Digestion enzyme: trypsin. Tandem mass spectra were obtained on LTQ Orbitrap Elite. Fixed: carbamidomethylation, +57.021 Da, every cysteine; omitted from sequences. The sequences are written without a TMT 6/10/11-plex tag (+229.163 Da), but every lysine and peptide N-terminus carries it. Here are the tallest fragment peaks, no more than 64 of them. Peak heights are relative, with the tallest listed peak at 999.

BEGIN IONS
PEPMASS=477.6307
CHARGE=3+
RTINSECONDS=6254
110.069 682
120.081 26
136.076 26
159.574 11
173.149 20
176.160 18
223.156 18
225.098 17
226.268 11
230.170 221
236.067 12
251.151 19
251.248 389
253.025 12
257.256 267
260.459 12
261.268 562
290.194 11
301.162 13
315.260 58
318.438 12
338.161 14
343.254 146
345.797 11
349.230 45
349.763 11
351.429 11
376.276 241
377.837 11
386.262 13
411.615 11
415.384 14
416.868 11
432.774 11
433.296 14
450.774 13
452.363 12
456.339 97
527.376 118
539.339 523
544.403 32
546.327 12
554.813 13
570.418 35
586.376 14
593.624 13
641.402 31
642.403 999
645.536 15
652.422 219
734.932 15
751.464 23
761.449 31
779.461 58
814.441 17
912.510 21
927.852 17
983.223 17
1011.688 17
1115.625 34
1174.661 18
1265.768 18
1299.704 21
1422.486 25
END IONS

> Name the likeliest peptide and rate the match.
* IIADHLYK [99%]

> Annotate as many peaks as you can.
110.069 is imm H; 136.076 is imm Y; 223.156 is int HL-CO; 230.170 is tag ion; 251.151 is int HL; 315.260 is a1; 343.254 is b1; 376.276 is y1; 456.339 is b2; 527.376 is b3; 539.339 is y2; 642.403 is b4; 652.422 is y3; 751.464 is a5; 761.449 is b5-H2O; 779.461 is b5

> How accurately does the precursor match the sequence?
With a calculated m/z of 477.6306, the error comes to +0.3 ppm.

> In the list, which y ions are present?
y1, y2 and y3.